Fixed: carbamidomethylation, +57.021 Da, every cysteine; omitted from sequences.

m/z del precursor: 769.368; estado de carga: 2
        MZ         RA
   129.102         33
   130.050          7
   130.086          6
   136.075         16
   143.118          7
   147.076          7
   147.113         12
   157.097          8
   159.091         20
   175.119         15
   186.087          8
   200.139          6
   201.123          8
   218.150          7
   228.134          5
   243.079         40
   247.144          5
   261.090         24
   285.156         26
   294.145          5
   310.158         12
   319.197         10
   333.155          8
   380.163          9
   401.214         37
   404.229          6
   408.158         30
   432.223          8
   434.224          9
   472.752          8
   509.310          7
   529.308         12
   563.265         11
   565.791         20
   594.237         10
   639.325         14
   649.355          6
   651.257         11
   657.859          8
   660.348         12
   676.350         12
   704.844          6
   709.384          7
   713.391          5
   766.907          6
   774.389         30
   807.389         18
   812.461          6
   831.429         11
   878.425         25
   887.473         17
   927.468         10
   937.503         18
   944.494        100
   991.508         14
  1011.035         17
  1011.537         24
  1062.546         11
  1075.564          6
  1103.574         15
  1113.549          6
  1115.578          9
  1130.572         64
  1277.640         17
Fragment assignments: 175.119 [y1 +R], 401.214 [y3 +PE], 529.308 [y4 +K], 660.348 [y5 +M], 774.389 [y6 +N], 887.473 [y7 +L], 944.494 [y8 +G], 472.752 [y8^2], 1130.572 [y9 +W], 565.791 [y9^2], 1277.640 [y10 +F], 639.325 [y10^2], 704.844 [y11^2 +M], 130.050 [b1 +[Acetyl]-S], 261.090 [b2 +M], 408.158 [b3 +F], 594.237 [b4 +W], 651.257 [b5 +G], 927.468 [y8-NH3], 1113.549 [y9-NH3], 243.079 [b2-H2O], 380.163 [a3], 200.139 [int LN-CO], 228.134 [int LN], 159.091 [immonium W]
Ranking:
- [Acetyl]-SMFWGLNMKPER (0.99)
Mods: acetylation on the N-terminus; Bonds covered: 10 of 11; Protein match: 39 kDa FK506-binding nuclear protein (Fkbp39, P54397); Residues: 2-13; Organism: Drosophila melanogaster; Observed mass: 1536.721 Da
Further peaks fit a co-eluting peptide: VGQFVIERADKALAMIEDTAK, charge 3, m/z 769.08; its peaks: 147.113 [y1], 157.097 [b2], 218.150 [y2], 285.156 [b3], 319.197 [y3], 432.223 [b4], 434.224 [y4], 563.265 [y5], 676.350 [y6], 807.389 [y7], 878.425 [y8], 991.508 [y9], 1062.546 [y10], 1115.578 [b10]

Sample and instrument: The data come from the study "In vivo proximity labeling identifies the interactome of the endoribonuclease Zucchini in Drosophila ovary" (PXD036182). Species sampled: Drosophila melanogaster. Sample conditions: material: ovary; genotype: transgenic Zucchini-TurboID; treatment: bait: Zucchini-TurboID; extract: streptavidin-enriched biotinylated peptides. For digestion, trypsin was used. MS instrument: Orbitrap Eclipse | fragmentation: HCD.